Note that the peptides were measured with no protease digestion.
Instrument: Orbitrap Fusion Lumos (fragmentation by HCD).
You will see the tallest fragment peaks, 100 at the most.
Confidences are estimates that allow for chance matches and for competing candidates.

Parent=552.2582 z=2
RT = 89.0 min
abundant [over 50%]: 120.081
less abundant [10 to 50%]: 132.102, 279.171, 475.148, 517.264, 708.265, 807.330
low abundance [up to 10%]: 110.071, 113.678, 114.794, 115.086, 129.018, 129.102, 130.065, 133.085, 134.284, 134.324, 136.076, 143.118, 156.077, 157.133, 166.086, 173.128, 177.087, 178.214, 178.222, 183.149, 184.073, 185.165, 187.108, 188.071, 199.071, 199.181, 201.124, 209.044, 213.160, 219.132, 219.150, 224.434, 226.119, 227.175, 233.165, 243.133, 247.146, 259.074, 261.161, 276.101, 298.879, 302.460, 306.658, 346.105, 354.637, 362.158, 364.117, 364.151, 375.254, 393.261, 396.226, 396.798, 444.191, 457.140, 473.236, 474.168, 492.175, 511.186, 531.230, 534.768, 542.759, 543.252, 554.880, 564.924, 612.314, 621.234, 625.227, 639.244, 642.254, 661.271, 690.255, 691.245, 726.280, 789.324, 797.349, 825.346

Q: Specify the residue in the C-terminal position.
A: That is leucine or isoleucine (L/I).

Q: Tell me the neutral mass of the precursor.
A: 1102.502 Da, which is the difference m/z − 1.00728 multiplied by 2.

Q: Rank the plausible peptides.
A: QM[Oxidation]SEFSVFL
Confidence: almost certain
Other contenders: none found

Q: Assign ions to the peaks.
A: Imm-F at 120.08; y_1 at 132.10; SV internal at 187.11; VF-CO internal at 219.15; VF internal at 247.15; b_2-NH3 at 259.07; y_2-H2O at 261.16; b_2 at 276.10; y_2 at 279.17; b_3-NH3 at 346.11; M[Oxidation]SE internal at 364.12; SEF internal at 364.15; b_4-H2O at 474.17; b_4-NH3 at 475.15; b_4 at 492.18; M[Oxidation]SEF internal at 511.19; prec-H2O++ at 543.25; b_5-H2O at 621.23; b_5 at 639.24; b_6-H2O at 708.27; b_6 at 726.28; a_7 at 797.35; b_7-H2O at 807.33; b_7 at 825.35

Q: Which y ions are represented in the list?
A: y1 and y2.

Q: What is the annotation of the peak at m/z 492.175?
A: At m/z 492.175: b_4, corresponding to the first 4 residues (QMSE), charge 1+.

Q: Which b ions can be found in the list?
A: b2, b4, b5, b6 and b7.

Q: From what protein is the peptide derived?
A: Toll-like receptor 4 (TLR4, O00206), residues 436 to 444.